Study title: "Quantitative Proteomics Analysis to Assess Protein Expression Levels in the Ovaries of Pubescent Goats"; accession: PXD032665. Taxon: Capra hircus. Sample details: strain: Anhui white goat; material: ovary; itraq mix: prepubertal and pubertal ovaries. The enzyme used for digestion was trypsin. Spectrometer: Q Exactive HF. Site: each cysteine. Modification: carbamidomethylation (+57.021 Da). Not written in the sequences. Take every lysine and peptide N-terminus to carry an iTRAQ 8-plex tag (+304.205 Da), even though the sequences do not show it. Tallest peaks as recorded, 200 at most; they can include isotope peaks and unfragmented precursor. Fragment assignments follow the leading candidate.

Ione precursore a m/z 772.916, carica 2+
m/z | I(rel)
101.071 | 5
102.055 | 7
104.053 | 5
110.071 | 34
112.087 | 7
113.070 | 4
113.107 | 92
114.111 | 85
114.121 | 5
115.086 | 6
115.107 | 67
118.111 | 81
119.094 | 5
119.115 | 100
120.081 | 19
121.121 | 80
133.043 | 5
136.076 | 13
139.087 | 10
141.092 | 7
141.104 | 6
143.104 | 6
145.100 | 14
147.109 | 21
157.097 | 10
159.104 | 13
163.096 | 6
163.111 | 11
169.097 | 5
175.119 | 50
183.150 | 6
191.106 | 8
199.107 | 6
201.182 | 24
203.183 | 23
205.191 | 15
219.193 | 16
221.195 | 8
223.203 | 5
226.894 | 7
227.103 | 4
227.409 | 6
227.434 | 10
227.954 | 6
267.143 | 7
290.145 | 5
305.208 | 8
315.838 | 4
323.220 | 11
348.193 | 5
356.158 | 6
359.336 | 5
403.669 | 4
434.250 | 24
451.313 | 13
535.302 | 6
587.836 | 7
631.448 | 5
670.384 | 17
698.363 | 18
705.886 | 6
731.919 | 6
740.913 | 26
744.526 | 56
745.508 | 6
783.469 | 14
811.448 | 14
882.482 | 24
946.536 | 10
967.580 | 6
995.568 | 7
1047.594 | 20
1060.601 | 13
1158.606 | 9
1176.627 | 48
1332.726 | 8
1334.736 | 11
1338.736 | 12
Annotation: 119.115 reporter ion, 113.107 reporter ion, 114.111 reporter ion, 118.111 reporter ion, 121.121 reporter ion, 115.107 reporter ion, 175.119 y(1)+, 740.913 p-CH4SO++, 434.250 b(1)+, 882.482 b(5)+, 698.363 b(3)+, 670.384 y(6)-CH4SO+, 811.448 b(4)+, 783.469 y(7)-CH4SO+, 136.076 immonium Y, 946.536 y(8)-CH4SO+, 102.055 immonium E, 112.087 immonium R-NH3, 995.568 b(6)+, 535.302 b(2)+, 290.145 y(2)+, 348.193 internal-YLA, 104.053 immonium M, 114.121 reporter ion
Peptide candidates:
#1 ETYLAILM[Oxidation]DR | high, 99%
Monoisotopic mass: 1543.8223 Da; Explained intensity: 56%; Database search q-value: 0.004